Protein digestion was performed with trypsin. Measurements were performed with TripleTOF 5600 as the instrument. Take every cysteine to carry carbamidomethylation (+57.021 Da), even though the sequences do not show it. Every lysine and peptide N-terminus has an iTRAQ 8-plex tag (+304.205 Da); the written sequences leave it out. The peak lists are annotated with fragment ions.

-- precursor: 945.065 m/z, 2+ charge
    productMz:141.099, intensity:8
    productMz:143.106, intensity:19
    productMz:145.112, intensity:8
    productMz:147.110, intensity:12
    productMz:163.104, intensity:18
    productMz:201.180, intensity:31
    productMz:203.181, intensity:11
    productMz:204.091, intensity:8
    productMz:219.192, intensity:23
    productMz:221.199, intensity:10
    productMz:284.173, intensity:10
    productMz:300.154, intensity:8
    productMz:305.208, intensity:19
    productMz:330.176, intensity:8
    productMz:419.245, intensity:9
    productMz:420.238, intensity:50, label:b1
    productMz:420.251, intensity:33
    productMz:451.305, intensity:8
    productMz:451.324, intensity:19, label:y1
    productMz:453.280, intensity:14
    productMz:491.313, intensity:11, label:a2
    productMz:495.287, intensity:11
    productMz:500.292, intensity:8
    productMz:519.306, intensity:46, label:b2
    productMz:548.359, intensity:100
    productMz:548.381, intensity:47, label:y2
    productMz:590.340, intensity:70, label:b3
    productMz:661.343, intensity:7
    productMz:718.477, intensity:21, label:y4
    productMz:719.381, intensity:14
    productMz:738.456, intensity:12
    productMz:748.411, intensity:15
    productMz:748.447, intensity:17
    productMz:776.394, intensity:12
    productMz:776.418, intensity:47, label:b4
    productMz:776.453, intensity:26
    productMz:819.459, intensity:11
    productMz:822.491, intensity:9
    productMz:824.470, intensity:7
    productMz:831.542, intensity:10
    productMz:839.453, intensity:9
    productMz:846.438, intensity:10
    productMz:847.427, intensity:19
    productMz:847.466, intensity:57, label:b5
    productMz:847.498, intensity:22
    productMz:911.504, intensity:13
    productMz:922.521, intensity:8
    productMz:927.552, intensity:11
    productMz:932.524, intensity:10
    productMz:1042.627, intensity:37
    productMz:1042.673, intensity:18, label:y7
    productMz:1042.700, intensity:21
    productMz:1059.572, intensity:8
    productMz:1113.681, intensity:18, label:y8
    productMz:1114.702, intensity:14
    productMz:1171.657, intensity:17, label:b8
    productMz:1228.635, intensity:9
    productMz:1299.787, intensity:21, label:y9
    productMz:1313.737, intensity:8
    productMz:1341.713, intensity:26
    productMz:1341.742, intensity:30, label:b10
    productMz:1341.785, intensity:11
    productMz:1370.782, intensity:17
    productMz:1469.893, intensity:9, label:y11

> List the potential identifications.
DVAWAPNLGLPK (prob. 99%)

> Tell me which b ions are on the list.
b1, b2, b3, b4, b5, b8 and b10.

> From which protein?
Phosphatidate cytidylyltransferase (Ahy_A07g031246, A0A445C3C3), residues 581 to 592 (not unique: other genes encoding it, 2).

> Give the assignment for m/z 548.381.
m/z 548.381 represents y2, namely the last 2 residues (PK), charge 1+.

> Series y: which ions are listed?
y1, y2, y4, y7, y8, y9 and y11.